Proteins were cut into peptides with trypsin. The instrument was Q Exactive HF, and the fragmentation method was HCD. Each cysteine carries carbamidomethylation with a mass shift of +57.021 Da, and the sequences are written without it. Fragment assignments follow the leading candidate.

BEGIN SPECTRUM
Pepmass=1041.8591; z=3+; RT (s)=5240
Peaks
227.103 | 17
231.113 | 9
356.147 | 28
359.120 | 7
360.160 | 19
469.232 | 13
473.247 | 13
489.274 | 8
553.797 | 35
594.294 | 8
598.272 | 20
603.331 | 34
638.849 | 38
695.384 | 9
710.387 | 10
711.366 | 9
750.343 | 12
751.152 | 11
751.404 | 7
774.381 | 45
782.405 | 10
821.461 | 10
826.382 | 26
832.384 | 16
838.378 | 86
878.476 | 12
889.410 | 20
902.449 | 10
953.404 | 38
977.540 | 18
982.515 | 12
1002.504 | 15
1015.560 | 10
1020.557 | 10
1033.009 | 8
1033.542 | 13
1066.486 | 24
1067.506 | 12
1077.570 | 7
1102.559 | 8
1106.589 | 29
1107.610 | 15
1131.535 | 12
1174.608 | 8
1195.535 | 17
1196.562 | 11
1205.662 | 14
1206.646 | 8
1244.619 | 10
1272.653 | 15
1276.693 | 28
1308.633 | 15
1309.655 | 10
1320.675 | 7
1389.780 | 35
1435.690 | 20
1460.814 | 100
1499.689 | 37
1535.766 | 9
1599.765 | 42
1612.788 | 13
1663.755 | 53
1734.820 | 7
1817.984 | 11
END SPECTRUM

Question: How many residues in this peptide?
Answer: 29 residues in total.

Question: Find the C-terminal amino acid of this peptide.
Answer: K, lysine.

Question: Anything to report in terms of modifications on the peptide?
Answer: Yes, oxidation on M24 and oxidation on M26.

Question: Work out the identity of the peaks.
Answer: [(227.103, "int PE"), (356.147, "int PEE"), (469.232, "int PEEL"), (489.274, "b_10²⁺"), (553.797, "b_11²⁺"), (594.294, "y_5"), (598.272, "y_10²⁺"), (603.331, "b_12²⁺"), (638.849, "b_13²⁺"), (695.384, "b_14²⁺"), (774.381, "y_7-CH4SO"), (821.461, "b_8"), (832.384, "y_14²⁺"), (838.378, "y_7"), (878.476, "b_9"), (889.410, "y_8-CH4SO"), (953.404, "y_8"), (977.540, "b_10"), (1066.486, "y_9"), (1077.570, "b_21-NH3²⁺"), (1106.589, "b_11"), (1131.535, "y_10-CH4SO"), (1195.535, "y_10"), (1205.662, "b_12"), (1244.619, "y_11-CH4SO"), (1272.653, "y_23²⁺"), (1276.693, "b_13"), (1308.633, "y_11"), (1389.780, "b_14"), (1460.814, "b_15"), (1599.765, "y_14-CH4SO"), (1663.755, "y_14"), (1734.820, "y_15")]

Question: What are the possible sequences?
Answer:
* KGPAPELQGVEVALAPEELELDPM[+15.9949]AM[+15.9949]TQK | firm

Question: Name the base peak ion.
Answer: The ion at m/z 1460.814 is b_15, corresponding to the first 15 residues (KGPAPELQGVEVALA), charge 1+.